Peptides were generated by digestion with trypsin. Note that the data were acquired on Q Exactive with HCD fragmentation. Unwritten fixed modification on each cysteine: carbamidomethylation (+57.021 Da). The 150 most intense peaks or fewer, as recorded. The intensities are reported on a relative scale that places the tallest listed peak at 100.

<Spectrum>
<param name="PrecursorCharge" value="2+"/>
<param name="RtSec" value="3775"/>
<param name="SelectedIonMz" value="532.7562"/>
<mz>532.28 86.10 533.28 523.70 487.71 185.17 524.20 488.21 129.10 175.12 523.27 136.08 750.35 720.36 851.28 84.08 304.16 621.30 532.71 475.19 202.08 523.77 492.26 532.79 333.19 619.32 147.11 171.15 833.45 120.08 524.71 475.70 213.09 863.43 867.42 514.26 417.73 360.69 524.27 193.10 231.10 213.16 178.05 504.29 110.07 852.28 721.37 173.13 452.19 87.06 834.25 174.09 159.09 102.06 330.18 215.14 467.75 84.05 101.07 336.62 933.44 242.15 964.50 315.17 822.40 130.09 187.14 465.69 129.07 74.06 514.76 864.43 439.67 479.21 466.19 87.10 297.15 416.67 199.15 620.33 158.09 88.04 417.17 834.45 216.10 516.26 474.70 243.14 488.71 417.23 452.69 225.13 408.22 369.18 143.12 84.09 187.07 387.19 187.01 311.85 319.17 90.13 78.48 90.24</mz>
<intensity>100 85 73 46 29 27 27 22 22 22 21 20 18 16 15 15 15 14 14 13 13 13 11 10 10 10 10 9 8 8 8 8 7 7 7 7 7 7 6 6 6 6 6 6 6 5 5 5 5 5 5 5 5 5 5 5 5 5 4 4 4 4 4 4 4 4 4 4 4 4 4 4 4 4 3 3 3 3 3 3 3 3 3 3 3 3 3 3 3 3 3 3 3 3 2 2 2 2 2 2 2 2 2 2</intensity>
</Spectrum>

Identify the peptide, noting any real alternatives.
NSLEEGPYR
Estimated probability: 0.99

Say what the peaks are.
- 175.12: y1
- 492.26: y4
- 621.30: y5
- 750.35: y6
- 863.43: y7
- 202.08: b2
- 315.17: b3
- 158.09: y1-NH3
- 933.44: y8-NH3
- 297.15: b3-H2O
- 87.06: a1
- 174.09: a2
- 84.05: immonium E-H2O
- 86.10: immonium L/I
- 102.06: immonium E
- 136.08: immonium Y
- 87.10: immonium L/I 13C
- 864.43: y7 13C

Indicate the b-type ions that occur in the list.
b2 and b3.

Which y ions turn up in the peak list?
y1, y4, y5, y6 and y7.

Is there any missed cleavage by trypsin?
Zero.